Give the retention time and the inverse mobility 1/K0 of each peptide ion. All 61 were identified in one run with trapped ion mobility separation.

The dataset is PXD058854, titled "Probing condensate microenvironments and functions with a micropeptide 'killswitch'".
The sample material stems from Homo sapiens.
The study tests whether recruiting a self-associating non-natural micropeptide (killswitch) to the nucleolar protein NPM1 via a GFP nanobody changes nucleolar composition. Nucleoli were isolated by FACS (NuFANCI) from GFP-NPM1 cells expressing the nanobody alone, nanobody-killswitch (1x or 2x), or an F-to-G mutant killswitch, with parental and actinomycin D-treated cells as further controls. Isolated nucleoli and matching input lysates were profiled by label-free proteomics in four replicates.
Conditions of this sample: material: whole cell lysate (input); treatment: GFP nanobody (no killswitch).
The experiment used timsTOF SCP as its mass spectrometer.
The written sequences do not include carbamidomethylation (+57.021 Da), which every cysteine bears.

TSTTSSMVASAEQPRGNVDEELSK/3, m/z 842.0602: 27.2 min, 1/K0 0.966
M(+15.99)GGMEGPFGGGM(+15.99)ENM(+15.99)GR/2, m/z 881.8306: 38.4 min, 1/K0 1.067
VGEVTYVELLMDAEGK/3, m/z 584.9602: 53.4 min, 1/K0 0.852
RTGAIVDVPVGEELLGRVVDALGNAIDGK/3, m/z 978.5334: 63.3 min, 1/K0 1.091
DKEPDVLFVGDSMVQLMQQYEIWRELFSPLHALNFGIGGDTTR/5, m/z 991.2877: 64.0 min, 1/K0 1.146
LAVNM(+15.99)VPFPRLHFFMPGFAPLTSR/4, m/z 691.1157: 59.2 min, 1/K0 0.894
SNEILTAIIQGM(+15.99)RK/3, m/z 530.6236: 49.9 min, 1/K0 0.799
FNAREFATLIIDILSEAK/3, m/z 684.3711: 64.4 min, 1/K0 0.890
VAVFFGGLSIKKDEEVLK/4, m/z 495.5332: 42.8 min, 1/K0 0.808
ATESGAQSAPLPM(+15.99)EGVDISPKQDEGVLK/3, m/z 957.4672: 40.1 min, 1/K0 1.015
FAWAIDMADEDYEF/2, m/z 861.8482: 60.0 min, 1/K0 1.080
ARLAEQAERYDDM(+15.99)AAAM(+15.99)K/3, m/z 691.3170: 28.4 min, 1/K0 0.907
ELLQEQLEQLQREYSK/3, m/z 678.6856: 44.4 min, 1/K0 0.881
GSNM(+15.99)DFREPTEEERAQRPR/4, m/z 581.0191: 17.5 min, 1/K0 0.842
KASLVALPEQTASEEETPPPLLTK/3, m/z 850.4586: 41.5 min, 1/K0 1.014
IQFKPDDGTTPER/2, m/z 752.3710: 20.0 min, 1/K0 0.994
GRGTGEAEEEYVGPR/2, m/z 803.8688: 16.2 min, 1/K0 1.022
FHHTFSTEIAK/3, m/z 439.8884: 18.1 min, 1/K0 0.803
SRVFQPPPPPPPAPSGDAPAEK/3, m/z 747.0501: 27.4 min, 1/K0 1.005
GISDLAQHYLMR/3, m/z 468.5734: 40.4 min, 1/K0 0.760
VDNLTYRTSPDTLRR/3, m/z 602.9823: 20.5 min, 1/K0 0.869
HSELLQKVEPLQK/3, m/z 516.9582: 25.5 min, 1/K0 0.889
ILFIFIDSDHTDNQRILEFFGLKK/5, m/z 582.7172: 60.6 min, 1/K0 0.821
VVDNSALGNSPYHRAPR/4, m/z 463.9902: 16.9 min, 1/K0 0.778
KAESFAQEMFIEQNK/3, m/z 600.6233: 34.7 min, 1/K0 0.844
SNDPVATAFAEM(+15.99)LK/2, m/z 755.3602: 54.1 min, 1/K0 1.007
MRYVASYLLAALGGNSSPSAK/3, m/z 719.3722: 50.2 min, 1/K0 0.883
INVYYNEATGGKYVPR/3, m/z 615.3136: 28.9 min, 1/K0 0.936
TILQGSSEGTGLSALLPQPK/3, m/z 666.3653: 47.6 min, 1/K0 0.967
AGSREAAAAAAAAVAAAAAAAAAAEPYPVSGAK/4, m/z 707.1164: 54.9 min, 1/K0 0.998
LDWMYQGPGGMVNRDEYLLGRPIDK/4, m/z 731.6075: 45.9 min, 1/K0 0.931
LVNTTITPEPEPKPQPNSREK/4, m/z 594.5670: 20.7 min, 1/K0 0.895
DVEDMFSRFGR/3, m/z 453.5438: 40.6 min, 1/K0 0.757
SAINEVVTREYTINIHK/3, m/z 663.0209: 33.7 min, 1/K0 0.914
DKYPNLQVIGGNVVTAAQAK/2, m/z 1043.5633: 40.2 min, 1/K0 1.216
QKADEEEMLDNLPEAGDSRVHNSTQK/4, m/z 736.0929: 27.6 min, 1/K0 0.964
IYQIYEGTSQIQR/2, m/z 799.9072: 30.2 min, 1/K0 1.045
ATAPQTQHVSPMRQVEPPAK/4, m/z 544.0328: 19.0 min, 1/K0 0.887
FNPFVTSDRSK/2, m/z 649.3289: 26.5 min, 1/K0 0.976
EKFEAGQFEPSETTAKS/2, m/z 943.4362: 24.2 min, 1/K0 1.106
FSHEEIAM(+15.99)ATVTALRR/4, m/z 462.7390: 35.5 min, 1/K0 0.775
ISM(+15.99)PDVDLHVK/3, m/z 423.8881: 36.3 min, 1/K0 0.707
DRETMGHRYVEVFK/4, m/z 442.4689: 22.9 min, 1/K0 0.755
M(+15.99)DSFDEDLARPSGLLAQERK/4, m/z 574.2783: 37.4 min, 1/K0 0.871
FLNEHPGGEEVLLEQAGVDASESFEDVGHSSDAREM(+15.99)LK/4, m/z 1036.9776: 46.7 min, 1/K0 1.201
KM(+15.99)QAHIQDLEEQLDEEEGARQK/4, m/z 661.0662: 30.8 min, 1/K0 0.946
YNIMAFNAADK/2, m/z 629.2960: 35.7 min, 1/K0 0.926
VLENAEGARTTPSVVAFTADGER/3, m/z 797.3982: 34.0 min, 1/K0 1.067
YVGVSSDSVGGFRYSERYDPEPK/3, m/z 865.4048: 31.3 min, 1/K0 1.029
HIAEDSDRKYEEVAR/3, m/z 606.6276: 13.5 min, 1/K0 0.873
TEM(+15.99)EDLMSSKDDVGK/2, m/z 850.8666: 27.4 min, 1/K0 1.075
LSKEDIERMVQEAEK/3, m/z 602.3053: 39.5 min, 1/K0 0.871
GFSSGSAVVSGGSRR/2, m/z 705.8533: 15.8 min, 1/K0 1.073
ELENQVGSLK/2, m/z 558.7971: 21.6 min, 1/K0 0.886
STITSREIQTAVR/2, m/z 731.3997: 21.8 min, 1/K0 1.043
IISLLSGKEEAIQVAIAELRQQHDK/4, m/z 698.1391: 50.1 min, 1/K0 0.935
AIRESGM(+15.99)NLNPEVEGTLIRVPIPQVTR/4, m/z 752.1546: 45.0 min, 1/K0 0.989
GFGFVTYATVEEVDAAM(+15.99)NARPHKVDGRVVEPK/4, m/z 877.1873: 46.5 min, 1/K0 1.022
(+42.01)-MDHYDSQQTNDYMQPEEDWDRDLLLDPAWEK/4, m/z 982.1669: 54.0 min, 1/K0 1.103
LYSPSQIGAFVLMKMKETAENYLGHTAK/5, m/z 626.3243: 62.4 min, 1/K0 0.907
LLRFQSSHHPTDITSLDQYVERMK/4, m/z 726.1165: 39.1 min, 1/K0 0.980